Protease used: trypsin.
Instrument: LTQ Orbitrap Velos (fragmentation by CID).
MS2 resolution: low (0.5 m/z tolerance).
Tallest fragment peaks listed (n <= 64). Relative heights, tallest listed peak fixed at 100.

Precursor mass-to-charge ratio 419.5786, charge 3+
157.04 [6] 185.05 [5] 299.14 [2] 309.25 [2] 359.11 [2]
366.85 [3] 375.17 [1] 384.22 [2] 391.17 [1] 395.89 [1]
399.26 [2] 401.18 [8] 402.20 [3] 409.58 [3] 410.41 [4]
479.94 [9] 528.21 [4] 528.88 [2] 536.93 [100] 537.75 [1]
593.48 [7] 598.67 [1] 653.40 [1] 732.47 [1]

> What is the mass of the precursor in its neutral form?
It comes to 1255.714 Da, via (m/z − 1.00728) × 3.

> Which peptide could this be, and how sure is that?
ALNLIDNDLKK
Posterior probability: 0.99

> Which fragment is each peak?
536.93 → y9++
479.94 → y8++
593.48 → y10++
157.04 → a2+
185.05 → b2+
366.85 → y6++
384.22 → a4+

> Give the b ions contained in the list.
b2.

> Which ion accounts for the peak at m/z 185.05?
The m/z 185.05 peak is b2+, meaning the first 2 residues (AL), charge 1+.

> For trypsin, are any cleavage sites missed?
1 altogether: after K10.

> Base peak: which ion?
Identity of m/z 536.93: y9++ - the last 9 residues (NLIDNDLKK), charge 2+.